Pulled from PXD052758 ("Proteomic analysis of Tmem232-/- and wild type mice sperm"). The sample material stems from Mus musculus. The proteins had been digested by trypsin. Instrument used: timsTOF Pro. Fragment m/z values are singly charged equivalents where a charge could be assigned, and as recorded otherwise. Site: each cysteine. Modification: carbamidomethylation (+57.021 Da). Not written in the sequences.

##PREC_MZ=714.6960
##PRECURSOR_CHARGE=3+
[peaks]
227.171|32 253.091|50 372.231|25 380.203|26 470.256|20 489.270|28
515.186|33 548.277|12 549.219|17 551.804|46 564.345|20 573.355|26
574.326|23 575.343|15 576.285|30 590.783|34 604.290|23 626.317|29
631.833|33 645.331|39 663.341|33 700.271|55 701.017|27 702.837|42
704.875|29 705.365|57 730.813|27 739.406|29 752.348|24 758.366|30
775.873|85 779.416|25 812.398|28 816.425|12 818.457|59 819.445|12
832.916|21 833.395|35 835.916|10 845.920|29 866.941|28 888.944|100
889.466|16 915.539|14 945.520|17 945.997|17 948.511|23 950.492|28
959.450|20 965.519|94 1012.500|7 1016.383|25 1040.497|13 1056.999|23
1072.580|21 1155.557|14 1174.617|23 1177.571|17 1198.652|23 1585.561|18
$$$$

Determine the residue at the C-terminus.
R, arginine.

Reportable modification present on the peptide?
Yes, as follows: deamidation on N7.

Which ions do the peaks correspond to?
[(574.326, "y6"), (705.365, "y7"), (818.457, "y8"), (965.519, "y9"), (775.873, "y14^2+"), (888.944, "y16^2+"), (253.091, "b2"), (739.406, "b6"), (1040.497, "b9"), (1177.571, "b10"), (1012.500, "a9"), (489.270, "LLFN(+0.98) internal")]

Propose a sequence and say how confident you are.
1. DHILLFN(+0.98)DAHFLMASLGAR, probability 90%